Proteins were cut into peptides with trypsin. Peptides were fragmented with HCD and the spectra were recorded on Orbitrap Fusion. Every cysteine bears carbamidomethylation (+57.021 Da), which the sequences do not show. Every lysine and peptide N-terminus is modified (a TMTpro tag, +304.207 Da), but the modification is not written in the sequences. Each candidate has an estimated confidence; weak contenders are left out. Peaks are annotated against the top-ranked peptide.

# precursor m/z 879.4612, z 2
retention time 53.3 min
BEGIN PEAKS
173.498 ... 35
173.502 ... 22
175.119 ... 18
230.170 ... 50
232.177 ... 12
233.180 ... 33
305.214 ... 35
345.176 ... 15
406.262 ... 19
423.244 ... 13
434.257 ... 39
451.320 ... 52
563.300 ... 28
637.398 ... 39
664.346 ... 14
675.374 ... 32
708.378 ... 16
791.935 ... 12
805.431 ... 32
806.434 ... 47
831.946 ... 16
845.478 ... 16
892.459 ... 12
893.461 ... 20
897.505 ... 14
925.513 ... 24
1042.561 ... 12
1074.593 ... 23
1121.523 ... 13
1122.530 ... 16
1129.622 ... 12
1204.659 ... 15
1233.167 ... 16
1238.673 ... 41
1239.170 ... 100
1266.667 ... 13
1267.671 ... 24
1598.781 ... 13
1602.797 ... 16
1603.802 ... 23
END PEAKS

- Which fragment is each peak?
  y1 451.320
y2 637.398
b1 434.257
b2 563.300
b3 664.346
b5 892.459
b7 1121.523
a1 406.262
tag ion 305.214
b7 isotope 1122.530

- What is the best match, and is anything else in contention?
  EETLDNDWK (99%)